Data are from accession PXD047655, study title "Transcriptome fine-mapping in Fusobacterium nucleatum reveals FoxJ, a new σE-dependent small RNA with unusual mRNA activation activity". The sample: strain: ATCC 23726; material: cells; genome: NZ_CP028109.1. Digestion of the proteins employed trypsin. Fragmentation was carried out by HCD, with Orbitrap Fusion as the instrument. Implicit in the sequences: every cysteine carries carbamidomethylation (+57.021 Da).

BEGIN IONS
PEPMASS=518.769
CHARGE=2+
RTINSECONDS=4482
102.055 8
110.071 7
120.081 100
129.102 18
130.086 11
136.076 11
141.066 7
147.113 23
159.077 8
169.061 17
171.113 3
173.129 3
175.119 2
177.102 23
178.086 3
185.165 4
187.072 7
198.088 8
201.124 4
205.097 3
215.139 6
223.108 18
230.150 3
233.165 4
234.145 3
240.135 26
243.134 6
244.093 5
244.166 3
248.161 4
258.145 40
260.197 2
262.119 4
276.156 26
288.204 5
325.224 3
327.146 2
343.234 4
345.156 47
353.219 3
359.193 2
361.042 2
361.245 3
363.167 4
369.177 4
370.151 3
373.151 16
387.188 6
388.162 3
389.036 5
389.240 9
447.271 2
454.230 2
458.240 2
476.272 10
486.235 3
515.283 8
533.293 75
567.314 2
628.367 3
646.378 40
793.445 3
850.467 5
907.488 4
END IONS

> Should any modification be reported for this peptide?
Modifications to report: none.

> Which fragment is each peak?
y_1 +K: 147.11
y_2 +E: 276.16
y_3 +I: 389.24
y_4 +S: 476.27
y_5 +G: 533.29
y_6 +L: 646.38
y_7 +F: 793.45
y_8 +G: 850.47
y_9 +G: 907.49
b_2 +EG: 187.07
b_3 +G: 244.09
y_1-H2O: 129.10
y_1-NH3: 130.09
y_2-H2O: 258.15
y_5-H2O: 515.28
y_6-H2O: 628.37
b_2-H2O: 169.06
b_4-H2O: 373.15
b_5-H2O: 486.24
a_1: 102.06
a_2: 159.08
internal LG: 171.11
internal SI-CO: 173.13
internal GF-CO: 177.10
internal SI: 201.12
internal GF: 205.10
internal IE-CO: 215.14
internal IE: 243.13
internal GGF: 262.12
internal GSIE: 387.19
immonium F: 120.08

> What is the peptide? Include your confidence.
  EGGFLGSIEK - confident

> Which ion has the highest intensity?
m/z 120.081 is labelled immonium F, which refers to the immonium ion of phenylalanine.

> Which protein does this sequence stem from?
Pyridoxal-phosphate dependent protein (srpG2, D5RAF5), residues 122 to 131.

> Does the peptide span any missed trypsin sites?
Count: 0.